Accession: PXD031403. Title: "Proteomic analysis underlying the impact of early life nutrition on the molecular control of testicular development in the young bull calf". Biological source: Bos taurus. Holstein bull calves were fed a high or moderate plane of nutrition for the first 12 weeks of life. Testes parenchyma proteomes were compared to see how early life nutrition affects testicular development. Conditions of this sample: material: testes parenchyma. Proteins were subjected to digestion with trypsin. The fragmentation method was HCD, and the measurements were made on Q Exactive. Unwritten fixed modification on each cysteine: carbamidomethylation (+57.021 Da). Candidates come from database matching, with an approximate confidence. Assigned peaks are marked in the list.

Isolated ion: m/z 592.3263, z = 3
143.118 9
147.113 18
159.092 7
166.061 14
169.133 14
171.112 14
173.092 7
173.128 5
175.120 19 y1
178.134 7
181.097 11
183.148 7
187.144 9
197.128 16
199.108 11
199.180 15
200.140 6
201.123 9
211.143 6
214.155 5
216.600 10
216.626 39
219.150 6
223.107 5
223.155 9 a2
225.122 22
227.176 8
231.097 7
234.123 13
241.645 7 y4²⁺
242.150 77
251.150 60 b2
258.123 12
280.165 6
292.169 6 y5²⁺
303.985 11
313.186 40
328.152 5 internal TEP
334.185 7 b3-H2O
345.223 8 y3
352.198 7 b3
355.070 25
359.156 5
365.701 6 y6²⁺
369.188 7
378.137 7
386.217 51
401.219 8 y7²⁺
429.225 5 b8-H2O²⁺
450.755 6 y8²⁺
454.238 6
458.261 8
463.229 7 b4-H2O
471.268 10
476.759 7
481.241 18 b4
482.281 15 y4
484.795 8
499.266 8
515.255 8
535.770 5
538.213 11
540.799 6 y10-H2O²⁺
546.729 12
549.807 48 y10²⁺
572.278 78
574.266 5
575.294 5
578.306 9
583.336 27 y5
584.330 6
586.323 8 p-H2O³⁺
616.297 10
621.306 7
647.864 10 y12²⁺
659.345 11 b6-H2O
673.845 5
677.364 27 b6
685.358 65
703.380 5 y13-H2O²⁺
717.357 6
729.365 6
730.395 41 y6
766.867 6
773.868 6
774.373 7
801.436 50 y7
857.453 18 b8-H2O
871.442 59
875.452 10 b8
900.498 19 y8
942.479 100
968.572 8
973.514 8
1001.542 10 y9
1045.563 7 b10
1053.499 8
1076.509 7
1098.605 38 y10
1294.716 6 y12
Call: LHTEPVPTVAFTHVAR - high
Formula: C81H127N23O22; Calculated mass: 1773.9526 Da; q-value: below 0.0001; Protein match: Sialoadhesin (SIGLEC1, E1BGL8); Taxon: Bos taurus; Measured neutral mass: 1773.957 Da; Order taken from the database: L1-H2, P5-V6, V14-A15